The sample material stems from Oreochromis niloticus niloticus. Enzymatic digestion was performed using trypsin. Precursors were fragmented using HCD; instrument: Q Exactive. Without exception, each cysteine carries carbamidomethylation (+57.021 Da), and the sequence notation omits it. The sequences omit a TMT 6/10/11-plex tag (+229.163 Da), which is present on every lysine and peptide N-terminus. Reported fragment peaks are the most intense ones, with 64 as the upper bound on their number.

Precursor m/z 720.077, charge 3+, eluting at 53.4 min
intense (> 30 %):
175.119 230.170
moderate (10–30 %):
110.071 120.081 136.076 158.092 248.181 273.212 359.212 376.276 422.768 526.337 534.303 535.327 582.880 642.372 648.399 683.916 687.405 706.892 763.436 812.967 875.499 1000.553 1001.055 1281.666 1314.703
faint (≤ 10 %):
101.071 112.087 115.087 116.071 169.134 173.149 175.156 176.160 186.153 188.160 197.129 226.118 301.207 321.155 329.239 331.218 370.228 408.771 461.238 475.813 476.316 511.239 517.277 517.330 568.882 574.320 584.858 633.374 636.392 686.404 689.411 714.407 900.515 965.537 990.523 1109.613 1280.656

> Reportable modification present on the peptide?
None to report.

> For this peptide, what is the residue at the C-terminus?
R, arginine.

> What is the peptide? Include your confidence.
EAGKPQVDEIVPVYR
ID confidence: 99%

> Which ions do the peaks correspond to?
- y1, 175.12
- y4, 534.30
- y5, 633.37
- y7, 875.50
- y8, 990.52
- y11, 1314.70
- y14^2, 900.52
- b1, 359.21
- b4^2, 422.77
- b6^2, 535.33
- b7^2, 584.86
- b8^2, 642.37
- b9^2, 706.89
- b10^2, 763.44
- b11^2, 812.97
- y1-NH3, 158.09
- y2-NH3, 321.16
- y4-NH3, 517.28
- a1, 331.22
- prec-NH3^3, 714.41
- Imm-Q, 101.07
- Imm-R-NH3, 112.09
- Imm-Y, 136.08
- tag ion, 230.17

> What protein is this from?
Golgi resident protein GCP60 (ACBD3, I3K754), residues 486 to 500.

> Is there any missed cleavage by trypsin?
No, none.

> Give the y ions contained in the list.
y1, y4, y5, y7, y8, y11 and y14.